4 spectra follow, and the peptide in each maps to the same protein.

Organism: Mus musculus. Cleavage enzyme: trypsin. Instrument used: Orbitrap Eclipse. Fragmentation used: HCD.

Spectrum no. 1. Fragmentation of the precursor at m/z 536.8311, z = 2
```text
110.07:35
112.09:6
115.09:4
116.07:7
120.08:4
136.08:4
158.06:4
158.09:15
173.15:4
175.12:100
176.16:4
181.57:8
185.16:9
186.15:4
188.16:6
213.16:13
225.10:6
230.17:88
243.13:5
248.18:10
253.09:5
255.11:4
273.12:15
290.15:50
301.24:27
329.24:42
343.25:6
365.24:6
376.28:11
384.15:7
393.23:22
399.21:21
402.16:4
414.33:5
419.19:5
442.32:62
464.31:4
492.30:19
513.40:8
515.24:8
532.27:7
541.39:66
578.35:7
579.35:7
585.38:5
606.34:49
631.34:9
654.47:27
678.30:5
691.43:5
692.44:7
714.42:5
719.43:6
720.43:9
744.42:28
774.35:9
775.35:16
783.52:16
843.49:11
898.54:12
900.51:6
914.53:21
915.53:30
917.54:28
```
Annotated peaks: {"112.09": "imm(R-NH3)", "158.09": "y1-NH3", "175.12": "y1", "185.16": "internal LV-CO", "213.16": "internal LV", "230.17": "intact tag", "243.13": "internal LE", "273.12": "y2-NH3", "290.15": "y2", "301.24": "a1", "329.24": "b1", "402.16": "y3-NH3", "414.33": "a2", "419.19": "y3", "442.32": "b2", "513.40": "a3", "515.24": "y4-NH3", "532.27": "y4", "541.39": "b3", "631.34": "y5", "654.47": "b4", "744.42": "y6", "783.52": "b5", "898.54": "b6"}
Top hit: [+229.1629]-VLVLEDR (very strong)
Another precursor seems to contribute: [+229.1629]-YVNILPYDHSR, 3+, precursor 535.96. Ions: y3 399.21, b2 492.30, b3 606.34, b4 719.43, y6 774.35

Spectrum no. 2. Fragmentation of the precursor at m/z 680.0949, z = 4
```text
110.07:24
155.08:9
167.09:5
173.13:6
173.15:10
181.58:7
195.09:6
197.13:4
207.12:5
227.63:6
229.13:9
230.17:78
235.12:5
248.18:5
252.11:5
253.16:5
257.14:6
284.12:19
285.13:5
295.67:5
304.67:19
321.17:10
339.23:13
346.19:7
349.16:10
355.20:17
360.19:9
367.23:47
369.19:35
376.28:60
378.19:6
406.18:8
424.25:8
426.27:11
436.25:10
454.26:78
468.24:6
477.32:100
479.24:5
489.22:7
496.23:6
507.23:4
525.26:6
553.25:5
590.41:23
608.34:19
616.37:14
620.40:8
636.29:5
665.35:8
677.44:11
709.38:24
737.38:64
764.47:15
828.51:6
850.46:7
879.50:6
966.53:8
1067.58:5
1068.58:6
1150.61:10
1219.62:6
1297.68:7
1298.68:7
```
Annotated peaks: {"110.07": "imm(H)", "155.08": "internal PG", "167.09": "internal GH-CO", "195.09": "internal GH", "227.63": "b2^2", "230.17": "intact tag", "252.11": "internal GGH", "257.14": "internal HF-CO", "284.12": "internal PGE", "285.13": "internal HF", "295.67": "b4-H2O^2", "304.67": "b4^2", "339.23": "a1", "349.16": "internal PGGH", "360.19": "b5-H2O^2", "367.23": "b1", "369.19": "b5^2", "376.28": "y1", "426.27": "a2", "436.25": "b2-H2O", "454.26": "b2", "477.32": "y2", "496.23": "internal PGGHF", "590.41": "y3", "608.34": "b4", "677.44": "y4", "709.38": "a5", "737.38": "b5", "764.47": "y5", "850.46": "b6", "879.50": "y6", "966.53": "y7", "1067.58": "y8", "1068.58": "y8 M+1", "1150.61": "y9-CH4SO", "1219.62": "b11", "1297.68": "y10-CH4SO", "1298.68": "y10-CH4SO M+1"}
Top hit: [+229.1629]-HSPGEITGPGGHFM[+15.9949]TSDSSLTK[+229.1629] (very strong)

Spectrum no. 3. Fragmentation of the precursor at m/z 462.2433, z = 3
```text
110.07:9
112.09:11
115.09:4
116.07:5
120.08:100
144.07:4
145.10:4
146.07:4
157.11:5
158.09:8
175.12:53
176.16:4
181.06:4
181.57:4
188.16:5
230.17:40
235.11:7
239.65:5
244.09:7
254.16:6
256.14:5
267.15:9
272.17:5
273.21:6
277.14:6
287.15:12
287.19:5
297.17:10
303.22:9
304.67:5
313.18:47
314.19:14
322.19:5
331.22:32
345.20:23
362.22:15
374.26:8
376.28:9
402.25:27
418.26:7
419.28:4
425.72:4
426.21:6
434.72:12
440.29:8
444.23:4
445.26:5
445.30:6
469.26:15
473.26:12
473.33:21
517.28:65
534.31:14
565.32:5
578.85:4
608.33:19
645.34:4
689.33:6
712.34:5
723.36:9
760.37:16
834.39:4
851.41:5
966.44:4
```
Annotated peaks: {"112.09": "imm(R-NH3)", "120.08": "imm(F)", "157.11": "y1-H2O", "158.09": "y1-NH3", "175.12": "y1", "230.17": "intact tag", "239.65": "y3^2", "244.09": "internal DQ", "303.22": "a1", "304.67": "y4-NH3^2", "313.18": "y4^2", "314.19": "y2-NH3", "331.22": "b1", "374.26": "a2", "402.25": "b2", "425.72": "y6-H2O^2", "426.21": "y6-NH3^2", "434.72": "y6^2", "517.28": "b3", "608.33": "y4-NH3", "645.34": "b4", "723.36": "y5-NH3", "760.37": "b5", "851.41": "y6-NH3", "966.44": "y7-NH3"}
Top hit: [+229.1629]-TADQDFFRR (very strong)

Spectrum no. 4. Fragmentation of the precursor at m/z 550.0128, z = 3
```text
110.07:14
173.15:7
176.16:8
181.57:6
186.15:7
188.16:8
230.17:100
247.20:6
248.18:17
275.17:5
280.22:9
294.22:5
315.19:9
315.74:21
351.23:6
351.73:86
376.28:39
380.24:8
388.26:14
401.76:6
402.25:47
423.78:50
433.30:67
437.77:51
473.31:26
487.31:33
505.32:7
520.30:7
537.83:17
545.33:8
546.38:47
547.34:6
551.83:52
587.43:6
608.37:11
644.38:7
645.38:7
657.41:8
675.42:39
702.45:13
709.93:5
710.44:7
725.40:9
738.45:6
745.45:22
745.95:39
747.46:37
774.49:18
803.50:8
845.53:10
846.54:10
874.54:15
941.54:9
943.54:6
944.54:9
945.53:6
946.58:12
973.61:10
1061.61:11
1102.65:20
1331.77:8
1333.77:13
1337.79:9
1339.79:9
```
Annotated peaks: {"230.17": "intact tag", "294.22": "b1^2", "351.73": "b2^2", "376.28": "y1", "402.25": "b3^2", "433.30": "y2", "437.77": "b4^2", "487.31": "b5^2", "546.38": "y3", "551.83": "b6^2", "587.43": "b1", "608.37": "b7^2", "657.41": "y4-H2O", "675.42": "y4", "702.45": "b2", "774.49": "y5", "803.50": "b3", "845.53": "y6", "846.54": "a4", "874.54": "b4", "946.58": "y7", "973.61": "b5", "1061.61": "y8", "1102.65": "b6"}
Top hit: [+229.1629]-K[+229.1629]DTAVELGK[+229.1629] (very strong)

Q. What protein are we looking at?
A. Microtubule-associated protein 1A (Map1a, Q9QYR6).